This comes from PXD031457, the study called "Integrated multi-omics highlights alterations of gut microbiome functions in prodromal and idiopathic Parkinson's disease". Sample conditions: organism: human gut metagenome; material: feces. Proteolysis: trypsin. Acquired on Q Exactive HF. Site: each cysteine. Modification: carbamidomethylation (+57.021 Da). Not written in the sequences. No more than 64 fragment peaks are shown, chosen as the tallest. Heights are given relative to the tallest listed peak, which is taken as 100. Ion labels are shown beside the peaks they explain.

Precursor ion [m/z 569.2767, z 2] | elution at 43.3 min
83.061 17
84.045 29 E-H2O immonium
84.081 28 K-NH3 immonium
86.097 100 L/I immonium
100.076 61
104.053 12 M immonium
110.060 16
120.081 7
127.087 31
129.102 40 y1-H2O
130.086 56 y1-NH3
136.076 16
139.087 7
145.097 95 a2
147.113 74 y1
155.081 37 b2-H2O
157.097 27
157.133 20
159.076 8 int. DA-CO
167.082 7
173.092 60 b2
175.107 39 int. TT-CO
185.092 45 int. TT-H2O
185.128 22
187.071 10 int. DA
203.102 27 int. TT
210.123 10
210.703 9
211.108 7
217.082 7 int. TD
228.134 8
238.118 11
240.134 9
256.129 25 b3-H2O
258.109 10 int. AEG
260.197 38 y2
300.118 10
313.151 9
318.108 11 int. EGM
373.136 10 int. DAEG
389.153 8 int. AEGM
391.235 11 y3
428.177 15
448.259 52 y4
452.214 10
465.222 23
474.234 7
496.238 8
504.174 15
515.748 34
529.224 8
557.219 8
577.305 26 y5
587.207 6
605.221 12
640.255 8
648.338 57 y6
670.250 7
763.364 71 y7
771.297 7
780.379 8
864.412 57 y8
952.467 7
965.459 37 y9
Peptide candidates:
  ATTTDAEGMIK - 0.99
Elemental formula: C46H80N12O19S
Error: +0.4 ppm
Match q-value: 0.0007
Neutral mass: 1136.539 Da
Order not fixed by the main ion series: A1-T2